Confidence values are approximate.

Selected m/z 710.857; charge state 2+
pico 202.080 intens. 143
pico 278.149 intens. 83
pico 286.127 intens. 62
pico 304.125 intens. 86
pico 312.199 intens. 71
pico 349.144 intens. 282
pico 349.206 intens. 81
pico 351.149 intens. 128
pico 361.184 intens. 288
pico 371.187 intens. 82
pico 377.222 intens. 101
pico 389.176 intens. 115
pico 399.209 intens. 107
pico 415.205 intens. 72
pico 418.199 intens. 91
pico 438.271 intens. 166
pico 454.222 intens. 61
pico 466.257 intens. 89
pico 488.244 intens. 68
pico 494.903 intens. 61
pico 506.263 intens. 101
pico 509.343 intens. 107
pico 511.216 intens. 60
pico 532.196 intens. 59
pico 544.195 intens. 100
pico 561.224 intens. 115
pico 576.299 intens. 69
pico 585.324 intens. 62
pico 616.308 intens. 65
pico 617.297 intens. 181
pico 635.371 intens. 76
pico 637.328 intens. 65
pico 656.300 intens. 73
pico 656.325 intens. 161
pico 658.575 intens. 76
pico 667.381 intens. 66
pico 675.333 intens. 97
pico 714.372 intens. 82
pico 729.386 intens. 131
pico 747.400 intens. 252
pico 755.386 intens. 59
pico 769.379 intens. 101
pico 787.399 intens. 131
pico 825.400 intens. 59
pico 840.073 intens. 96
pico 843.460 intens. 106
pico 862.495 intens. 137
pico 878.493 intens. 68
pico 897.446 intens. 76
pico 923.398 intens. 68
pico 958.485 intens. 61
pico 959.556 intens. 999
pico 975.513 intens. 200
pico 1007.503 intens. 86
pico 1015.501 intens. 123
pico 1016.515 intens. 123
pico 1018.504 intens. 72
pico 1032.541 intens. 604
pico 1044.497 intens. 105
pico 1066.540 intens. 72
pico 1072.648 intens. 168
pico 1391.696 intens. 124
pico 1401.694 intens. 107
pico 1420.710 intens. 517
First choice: GYS[-18.0106]VGDLLQEVMK
Assignment confidence: probable, 85%
Could also be: other - unlikely, 15%
Chemical formula: C63H101N15O20S; Measured neutral mass: 1419.699 Da
Ion assignments:
m/z 278.149: y2
m/z 361.184: a4
m/z 377.222: y3
m/z 389.176: b4
m/z 488.244: y4-H2O
m/z 506.263: y4
m/z 561.224: b6
m/z 616.308: y5-H2O
m/z 617.297: y5-NH3
m/z 656.300: b7-H2O
m/z 729.386: y6-H2O
m/z 747.400: y6
m/z 769.379: b8-H2O
m/z 787.399: b8
m/z 843.460: y7-NH3
m/z 897.446: b9-H2O
m/z 958.485: y8-NH3
m/z 975.513: y8
m/z 1015.501: y9-NH3
m/z 1032.541: y9
m/z 1044.497: b10
m/z 1420.710: parent

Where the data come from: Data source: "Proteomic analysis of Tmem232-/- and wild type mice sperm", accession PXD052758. This sample is of Mus musculus origin. Sample details: material: sperm from caudal epididymis; time: 8 weeks old; multiplexed genotypes: Tmem232 knockout and wild type. The protein sample was treated with trypsin for digestion. Measurements were performed with timsTOF Pro as the instrument. Fragment peaks have been charge-reduced to 1+ wherever their charge could be determined.